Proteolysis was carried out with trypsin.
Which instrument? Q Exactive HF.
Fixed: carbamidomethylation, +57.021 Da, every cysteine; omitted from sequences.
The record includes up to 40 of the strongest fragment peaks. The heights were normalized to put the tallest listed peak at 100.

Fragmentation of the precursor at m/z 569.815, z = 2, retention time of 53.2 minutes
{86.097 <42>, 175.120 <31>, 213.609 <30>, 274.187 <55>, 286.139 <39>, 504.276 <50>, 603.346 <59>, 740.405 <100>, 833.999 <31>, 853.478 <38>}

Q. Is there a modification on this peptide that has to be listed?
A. No, none to report.

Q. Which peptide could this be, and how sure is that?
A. DGLLHVTEVR (99%)

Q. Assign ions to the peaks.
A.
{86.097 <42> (imm. L/I), 175.120 <31> (y1), 213.609 <30> (?), 274.187 <55> (y2), 286.139 <39> (b3), 504.276 <50> (y4), 603.346 <59> (y5), 740.405 <100> (y6), 833.999 <31> (?), 853.478 <38> (y7)}

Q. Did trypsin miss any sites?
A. There are none.